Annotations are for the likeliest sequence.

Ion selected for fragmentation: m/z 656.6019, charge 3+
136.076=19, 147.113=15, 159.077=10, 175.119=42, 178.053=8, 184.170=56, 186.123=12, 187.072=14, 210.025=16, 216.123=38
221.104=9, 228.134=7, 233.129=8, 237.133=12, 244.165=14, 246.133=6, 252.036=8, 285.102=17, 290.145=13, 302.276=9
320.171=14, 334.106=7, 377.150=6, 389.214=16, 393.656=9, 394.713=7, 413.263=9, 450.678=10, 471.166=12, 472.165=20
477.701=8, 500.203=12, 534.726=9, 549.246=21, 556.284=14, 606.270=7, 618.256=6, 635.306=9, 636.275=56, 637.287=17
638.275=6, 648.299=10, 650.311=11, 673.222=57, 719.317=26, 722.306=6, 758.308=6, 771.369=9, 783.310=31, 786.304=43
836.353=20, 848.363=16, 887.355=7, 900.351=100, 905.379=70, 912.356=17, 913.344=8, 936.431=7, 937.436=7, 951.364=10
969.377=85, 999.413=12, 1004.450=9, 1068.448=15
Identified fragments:
ion	m/z
y(1)	175.119
y(2)	290.145
y(3)	389.214
y(4)	549.246
y(5)	636.275
y(6)	783.310
y(7)	912.356
y(8)	969.377
y(9)	1068.448
y(9)++	534.726
y(11)++	648.299
b(2)	285.102
b(4)	471.166
b(6)	673.222
b(7)	786.304
b(7)++	393.656
b(8)	900.351
b(8)++	450.678
b(9)	999.413
y(6)-CH4SO	719.317
y(8)-CH4SO	905.379
y(8)-H2O	951.364
y(9)-CH4SO	1004.450
b(2)-CH4SO	221.104
b(7)-CH4SO	722.306
b(8)-CH4SO	836.353
internal-GE-CO	159.077
internal-GE	187.072
internal-LN	228.134
internal-GEM(+15.99)	334.106
Plausible peptides:
* M(+15.99)HGESDLNVGEM(+15.99)SC(+57.02)VDR (confidence 0.99)
PTMs: oxidation on M1, oxidation on M12 and carbamidomethylation on C14; Molecular formula: C75H122N24O32S3; Monoisotopic mass: 1966.7819 Da; Precursor error: +1.0 ppm; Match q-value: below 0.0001; Source protein: Mitochondrial import inner membrane translocase subunit (Tim10, D8LMX7); Species: Ectocarpus siliculosus; Observed mass: 1966.784 Da; Residues the ladder does not order: M1-H2, G3-E4, S5-D6

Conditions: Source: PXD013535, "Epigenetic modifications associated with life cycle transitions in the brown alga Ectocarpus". The material is from Ectocarpus siliculosus. The sample: strain: Ec32; material: histones from isolated nuclei; extract: acid-extracted histones, SDS-PAGE gel band, protease digest. Digested with trypsin. Acquisition: HCD on Q Exactive HF-X.